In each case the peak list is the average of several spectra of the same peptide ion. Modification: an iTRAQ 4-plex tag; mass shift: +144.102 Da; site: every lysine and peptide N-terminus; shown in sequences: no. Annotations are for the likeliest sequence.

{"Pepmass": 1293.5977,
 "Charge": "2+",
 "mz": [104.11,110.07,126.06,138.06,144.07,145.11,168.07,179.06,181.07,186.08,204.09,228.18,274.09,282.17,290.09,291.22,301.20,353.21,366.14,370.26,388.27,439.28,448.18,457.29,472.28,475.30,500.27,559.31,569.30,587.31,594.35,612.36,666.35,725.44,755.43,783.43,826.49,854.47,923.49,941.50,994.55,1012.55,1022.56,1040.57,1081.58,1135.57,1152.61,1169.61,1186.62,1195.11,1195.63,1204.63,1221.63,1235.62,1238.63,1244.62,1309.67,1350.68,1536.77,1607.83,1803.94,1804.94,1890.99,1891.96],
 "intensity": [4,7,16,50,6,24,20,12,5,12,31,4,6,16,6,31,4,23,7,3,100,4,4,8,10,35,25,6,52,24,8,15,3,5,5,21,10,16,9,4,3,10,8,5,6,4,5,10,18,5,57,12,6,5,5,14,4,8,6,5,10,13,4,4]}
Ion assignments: 291.22 [y1] | 388.27 [y2] | 475.30 [y3] | 612.36 [y4] | 725.44 [y5] | 826.49 [y6] | 1012.55 [y8] | 282.17 [b1] | 353.21 [b2] | 500.27 [b3] | 587.31 [b4] | 783.43 [b6] | 854.47 [b7] | 941.50 [b8] | 1040.57 [b9] | 1169.61 [b10] | 370.26 [y2-H2O] | 457.29 [y3-H2O] | 594.35 [y4-H2O] | 994.55 [y8-H2O] | 1081.58 [y9-H3PO4] | 1152.61 [y10-H3PO4] | 569.30 [b4-H2O] | 666.35 [b5-H2O] | 923.49 [b8-H2O] | 1022.56 [b9-H2O] | 1238.63 [b11-H3PO4] | 1309.67 [b12-H3PO4] | 472.28 [a3] | 559.31 [a4] | 755.43 [a6] | 1244.62 [precursor-H3PO4++] | 110.07 [imm H] | 145.11 [whole tag]
What it could be:
1. HAFSPVASVES[+79.9663]AS[+79.9663]GETLHSPK, 99%
Modified residues: phosphorylation on S11 and phosphorylation on S13
Calculated mass: 2585.1808 Da
Bond coverage: 16 of 20
Protein: Alpha-2-HS-glycoprotein (Ahsg, P29699)
Position in protein: 302-322
Protein's organism: Mus musculus

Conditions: Sample: Mus musculus. These are HCD spectra.